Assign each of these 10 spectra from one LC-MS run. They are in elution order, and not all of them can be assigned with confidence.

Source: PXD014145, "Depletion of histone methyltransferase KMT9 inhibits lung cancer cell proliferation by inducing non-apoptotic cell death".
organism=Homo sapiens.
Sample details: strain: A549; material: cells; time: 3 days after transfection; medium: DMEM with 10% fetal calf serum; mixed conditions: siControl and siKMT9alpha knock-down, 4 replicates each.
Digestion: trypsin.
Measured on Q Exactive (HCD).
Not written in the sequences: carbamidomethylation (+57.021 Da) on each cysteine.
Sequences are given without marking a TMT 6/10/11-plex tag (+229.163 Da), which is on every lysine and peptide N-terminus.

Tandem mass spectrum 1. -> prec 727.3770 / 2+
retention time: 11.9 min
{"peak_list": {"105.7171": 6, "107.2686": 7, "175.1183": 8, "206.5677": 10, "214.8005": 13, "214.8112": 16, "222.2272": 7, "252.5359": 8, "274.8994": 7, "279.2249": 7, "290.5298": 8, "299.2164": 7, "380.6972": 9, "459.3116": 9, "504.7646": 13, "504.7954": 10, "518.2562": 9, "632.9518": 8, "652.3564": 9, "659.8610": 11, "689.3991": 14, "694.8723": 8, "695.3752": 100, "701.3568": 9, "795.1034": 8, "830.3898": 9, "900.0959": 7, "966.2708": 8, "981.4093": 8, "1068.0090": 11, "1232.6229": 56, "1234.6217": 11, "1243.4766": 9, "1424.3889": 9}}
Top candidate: no reliable match

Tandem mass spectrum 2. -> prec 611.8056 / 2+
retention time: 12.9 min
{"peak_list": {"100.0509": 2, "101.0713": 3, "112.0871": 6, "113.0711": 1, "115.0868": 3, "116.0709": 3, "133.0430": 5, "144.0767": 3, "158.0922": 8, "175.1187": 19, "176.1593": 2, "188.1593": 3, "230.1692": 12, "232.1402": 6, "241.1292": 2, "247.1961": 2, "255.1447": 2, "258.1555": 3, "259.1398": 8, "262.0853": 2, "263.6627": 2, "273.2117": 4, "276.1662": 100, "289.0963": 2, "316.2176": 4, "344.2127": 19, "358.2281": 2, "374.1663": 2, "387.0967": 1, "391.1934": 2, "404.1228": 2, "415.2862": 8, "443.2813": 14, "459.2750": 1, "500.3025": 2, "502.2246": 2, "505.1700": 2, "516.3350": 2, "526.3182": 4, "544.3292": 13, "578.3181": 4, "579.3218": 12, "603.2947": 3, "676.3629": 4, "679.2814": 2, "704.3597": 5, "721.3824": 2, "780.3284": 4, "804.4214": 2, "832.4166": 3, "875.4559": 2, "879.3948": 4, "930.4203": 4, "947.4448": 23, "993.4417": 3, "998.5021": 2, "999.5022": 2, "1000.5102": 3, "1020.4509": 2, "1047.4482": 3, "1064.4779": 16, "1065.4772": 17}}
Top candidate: NVTCQDTR
Conf.: almost certain
PTMs: only the fixed ones
Elemental formula: C45[13C]4H84N15[15N]O18S
Precursor mass error: -0.7 ppm
From protein: Vacuolar ATPase assembly protein VMA12 (VMA12, Q8N511)
Residues the ladder does not order: none
Annotation: 175.1187 y1, 276.1662 y2, 391.1934 y3, 679.2814 y5, 780.3284 y6, 879.3948 y7, 344.2127 b1, 443.2813 b2, 544.3292 b3, 704.3597 b4, 832.4166 b5, 947.4448 b6, 158.0922 y1-NH3, 258.1555 y2-H2O, 259.1398 y2-NH3, 374.1663 y3-NH3, 502.2246 y4-NH3, 526.3182 b3-H2O, 930.4203 b6-NH3, 316.2176 a1, 415.2862 a2, 516.3350 a3, 676.3629 a4, 804.4214 a5, 603.2947 prec-NH3^2, 262.0853 int. TC, 289.0963 int. CQ, 404.1228 int. CQD, 505.1700 int. TCQD, 101.0713 imm(Q), 112.0871 imm(R-NH3), 133.0430 imm(C(cam)), 230.1692 whole tag

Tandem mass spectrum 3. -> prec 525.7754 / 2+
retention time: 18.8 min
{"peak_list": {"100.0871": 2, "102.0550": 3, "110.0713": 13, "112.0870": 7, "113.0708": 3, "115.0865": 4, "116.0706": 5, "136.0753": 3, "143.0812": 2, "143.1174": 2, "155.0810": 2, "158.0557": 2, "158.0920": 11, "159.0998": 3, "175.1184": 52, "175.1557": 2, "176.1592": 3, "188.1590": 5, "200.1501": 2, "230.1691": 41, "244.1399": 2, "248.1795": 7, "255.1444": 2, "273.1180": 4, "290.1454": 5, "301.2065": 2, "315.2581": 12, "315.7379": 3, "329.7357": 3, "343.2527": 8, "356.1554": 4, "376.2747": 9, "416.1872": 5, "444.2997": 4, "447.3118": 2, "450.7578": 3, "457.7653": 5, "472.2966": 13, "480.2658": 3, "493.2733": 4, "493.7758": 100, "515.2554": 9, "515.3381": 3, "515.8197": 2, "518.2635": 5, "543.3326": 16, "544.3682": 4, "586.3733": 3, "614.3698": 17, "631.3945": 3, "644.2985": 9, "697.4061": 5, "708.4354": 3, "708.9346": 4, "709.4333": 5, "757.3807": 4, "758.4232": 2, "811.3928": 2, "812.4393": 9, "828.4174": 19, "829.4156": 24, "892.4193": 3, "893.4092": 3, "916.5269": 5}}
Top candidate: IEAAM[Oxidation]DR
Conf.: highly likely
PTMs: oxidation on M5
Elemental formula: C40[13C]4H76N11[15N]O15S
Precursor mass error: -1.5 ppm
From protein: Afadin (AFDN, P55196)
Residues the ladder does not order: none
Annotation: 175.1184 y1, 290.1454 y2, 343.2527 b1, 472.2966 b2, 543.3326 b3, 614.3698 b4, 158.0920 y1-NH3, 273.1180 y2-NH3, 515.2554 y5-CH4SO, 644.2985 y6-CH4SO, 697.4061 b5-CH4SO, 315.2581 a1, 444.2997 a2, 515.3381 a3, 586.3733 a4, 493.7758 prec-CH4SO^2, 102.0550 imm(E), 112.0870 imm(R-NH3), 230.1691 whole tag

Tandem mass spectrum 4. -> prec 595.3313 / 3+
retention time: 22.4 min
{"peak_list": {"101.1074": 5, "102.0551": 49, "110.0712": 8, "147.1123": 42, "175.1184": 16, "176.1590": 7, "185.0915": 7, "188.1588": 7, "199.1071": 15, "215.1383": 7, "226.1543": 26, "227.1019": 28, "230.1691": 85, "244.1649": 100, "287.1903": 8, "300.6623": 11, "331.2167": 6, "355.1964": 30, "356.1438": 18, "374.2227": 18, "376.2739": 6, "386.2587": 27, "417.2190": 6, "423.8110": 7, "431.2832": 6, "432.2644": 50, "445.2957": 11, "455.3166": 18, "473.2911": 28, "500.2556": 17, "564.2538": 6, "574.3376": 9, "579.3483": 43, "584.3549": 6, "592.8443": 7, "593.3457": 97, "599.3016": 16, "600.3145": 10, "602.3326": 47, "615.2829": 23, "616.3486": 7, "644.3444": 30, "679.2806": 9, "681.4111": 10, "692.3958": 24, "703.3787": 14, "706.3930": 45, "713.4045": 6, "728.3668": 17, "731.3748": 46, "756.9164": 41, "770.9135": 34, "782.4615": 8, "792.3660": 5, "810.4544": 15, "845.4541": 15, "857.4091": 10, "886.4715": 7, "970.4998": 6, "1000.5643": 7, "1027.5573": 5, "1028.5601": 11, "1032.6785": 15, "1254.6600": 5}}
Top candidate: no confident match

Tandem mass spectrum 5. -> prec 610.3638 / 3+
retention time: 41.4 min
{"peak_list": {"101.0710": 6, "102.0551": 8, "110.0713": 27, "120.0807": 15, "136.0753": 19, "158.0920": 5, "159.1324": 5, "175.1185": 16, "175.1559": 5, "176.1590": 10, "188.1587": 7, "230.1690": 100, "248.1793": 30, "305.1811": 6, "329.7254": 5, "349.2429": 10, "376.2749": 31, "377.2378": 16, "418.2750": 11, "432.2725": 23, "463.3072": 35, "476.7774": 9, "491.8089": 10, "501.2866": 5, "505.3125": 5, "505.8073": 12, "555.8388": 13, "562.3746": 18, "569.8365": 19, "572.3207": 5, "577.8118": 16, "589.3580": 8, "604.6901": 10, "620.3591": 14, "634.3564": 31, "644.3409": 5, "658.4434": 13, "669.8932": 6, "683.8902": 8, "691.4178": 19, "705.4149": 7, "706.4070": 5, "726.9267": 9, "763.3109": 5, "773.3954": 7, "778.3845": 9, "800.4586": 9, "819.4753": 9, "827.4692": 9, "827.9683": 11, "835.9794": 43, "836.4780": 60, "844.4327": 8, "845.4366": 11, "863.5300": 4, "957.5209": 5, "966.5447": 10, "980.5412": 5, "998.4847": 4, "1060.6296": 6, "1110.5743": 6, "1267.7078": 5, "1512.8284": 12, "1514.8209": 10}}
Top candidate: FKEFQEVSK
Conf.: almost certain
PTMs: only the fixed ones
Elemental formula: C77[13C]12H140N15[15N]3O22
Precursor mass error: -0.4 ppm
From protein: Dystonin (DST, Q03001)
Residues the ladder does not order: K2-E3
Annotation: 376.2749 y1, 463.3072 y2, 562.3746 y3, 691.4178 y4, 819.4753 y5, 966.5447 y6, 726.9267 y8^2, 377.2378 b1, 863.5300 b3, 432.2725 b3^2, 505.8073 b4^2, 569.8365 b5^2, 1267.7078 b6, 634.3564 b6^2, 683.8902 b7^2, 349.2429 a1, 604.6901 prec-NH3^3, 101.0710 imm(Q), 102.0551 imm(E), 120.0807 imm(F), 230.1690 whole tag

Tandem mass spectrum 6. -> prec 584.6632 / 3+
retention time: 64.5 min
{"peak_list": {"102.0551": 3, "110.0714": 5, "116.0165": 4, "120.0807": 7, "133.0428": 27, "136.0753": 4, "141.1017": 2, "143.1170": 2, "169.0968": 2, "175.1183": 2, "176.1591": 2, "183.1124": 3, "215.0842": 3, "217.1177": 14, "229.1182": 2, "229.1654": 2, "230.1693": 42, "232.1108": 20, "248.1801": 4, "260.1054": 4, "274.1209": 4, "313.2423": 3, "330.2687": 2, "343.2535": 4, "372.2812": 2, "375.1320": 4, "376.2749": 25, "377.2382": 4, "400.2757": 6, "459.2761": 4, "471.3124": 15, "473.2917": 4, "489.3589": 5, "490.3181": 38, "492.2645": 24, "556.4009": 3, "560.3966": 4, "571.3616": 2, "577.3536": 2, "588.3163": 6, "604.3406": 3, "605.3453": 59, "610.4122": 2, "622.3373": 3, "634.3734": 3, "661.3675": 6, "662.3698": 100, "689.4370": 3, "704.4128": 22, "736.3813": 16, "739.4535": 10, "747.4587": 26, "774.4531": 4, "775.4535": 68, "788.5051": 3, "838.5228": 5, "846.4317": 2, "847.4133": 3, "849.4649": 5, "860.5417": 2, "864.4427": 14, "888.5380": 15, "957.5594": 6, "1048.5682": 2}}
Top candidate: FDLGIICVDNK
Conf.: almost certain
PTMs: only the fixed ones
Elemental formula: C73[13C]8H132N16[15N]2O22S
Precursor mass error: -0.9 ppm
From protein: Endoribonuclease YbeY (YBEY, P58557)
Residues the ladder does not order: V8-D9
Annotation: 376.2749 y1, 490.3181 y2, 704.4128 y4, 864.4427 y5, 377.2382 b1, 492.2645 b2, 605.3453 b3, 662.3698 b4, 775.4535 b5, 888.5380 b6, 1048.5682 b7, 473.2917 y2-NH3, 588.3163 y3-NH3, 846.4317 y5-H2O, 847.4133 y5-NH3, 577.3536 a3, 634.3734 a4, 747.4587 a5, 860.5417 a6, 229.1182 int. DL, 232.1108 int. CV-CO, 260.1054 int. CV, 274.1209 int. IC, 375.1320 int. CVD, 120.0807 imm(F), 133.0428 imm(C(cam)), 230.1693 whole tag

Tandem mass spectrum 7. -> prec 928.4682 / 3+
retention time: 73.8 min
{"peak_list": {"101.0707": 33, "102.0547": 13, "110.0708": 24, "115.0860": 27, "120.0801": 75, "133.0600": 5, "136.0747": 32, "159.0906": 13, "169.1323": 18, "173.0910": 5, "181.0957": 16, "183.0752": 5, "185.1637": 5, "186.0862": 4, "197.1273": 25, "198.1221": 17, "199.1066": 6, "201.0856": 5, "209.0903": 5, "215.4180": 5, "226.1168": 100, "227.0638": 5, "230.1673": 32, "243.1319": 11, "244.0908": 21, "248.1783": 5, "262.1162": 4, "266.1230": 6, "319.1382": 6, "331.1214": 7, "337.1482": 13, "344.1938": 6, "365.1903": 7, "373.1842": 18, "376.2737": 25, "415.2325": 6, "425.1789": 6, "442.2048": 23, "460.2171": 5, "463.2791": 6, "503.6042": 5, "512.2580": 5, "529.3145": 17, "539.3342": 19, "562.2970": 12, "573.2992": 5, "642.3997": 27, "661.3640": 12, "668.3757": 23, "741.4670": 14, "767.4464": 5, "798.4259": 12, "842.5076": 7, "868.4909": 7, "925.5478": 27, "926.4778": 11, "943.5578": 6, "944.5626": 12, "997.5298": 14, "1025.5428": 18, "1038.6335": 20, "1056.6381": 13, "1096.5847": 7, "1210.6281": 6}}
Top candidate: unidentified

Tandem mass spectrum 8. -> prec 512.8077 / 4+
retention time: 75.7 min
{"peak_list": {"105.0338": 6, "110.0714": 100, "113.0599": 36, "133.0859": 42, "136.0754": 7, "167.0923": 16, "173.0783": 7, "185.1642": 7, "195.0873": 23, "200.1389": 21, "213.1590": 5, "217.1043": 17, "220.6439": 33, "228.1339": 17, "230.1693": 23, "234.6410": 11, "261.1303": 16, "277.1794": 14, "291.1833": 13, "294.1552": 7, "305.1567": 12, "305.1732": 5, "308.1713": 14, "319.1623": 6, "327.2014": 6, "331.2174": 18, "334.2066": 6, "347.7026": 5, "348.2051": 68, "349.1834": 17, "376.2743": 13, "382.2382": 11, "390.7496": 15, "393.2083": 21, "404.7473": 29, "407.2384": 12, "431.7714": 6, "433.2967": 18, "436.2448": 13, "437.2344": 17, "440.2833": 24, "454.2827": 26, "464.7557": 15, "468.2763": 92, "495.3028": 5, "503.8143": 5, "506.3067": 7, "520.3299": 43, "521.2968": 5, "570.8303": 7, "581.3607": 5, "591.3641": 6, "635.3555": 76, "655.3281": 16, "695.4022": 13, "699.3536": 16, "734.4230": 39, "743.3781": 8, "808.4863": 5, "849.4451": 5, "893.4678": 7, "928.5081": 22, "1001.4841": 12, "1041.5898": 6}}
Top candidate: no confident match

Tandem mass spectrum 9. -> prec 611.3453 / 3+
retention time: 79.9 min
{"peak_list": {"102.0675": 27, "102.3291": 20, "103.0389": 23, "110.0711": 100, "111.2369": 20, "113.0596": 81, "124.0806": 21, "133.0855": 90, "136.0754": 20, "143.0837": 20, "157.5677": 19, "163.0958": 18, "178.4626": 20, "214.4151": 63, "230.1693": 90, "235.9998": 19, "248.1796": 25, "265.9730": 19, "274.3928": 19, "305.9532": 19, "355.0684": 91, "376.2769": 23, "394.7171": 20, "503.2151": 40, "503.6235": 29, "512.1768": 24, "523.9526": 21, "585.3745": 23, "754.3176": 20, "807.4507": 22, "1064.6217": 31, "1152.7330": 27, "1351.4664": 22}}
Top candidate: no confident match

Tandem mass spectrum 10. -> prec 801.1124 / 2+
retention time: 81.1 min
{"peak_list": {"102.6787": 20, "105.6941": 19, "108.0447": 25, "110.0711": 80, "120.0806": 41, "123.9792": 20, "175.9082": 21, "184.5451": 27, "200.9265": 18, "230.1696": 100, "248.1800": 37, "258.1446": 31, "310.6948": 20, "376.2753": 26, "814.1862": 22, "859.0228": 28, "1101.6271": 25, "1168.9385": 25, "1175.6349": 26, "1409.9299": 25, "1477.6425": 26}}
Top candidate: no peptide assigned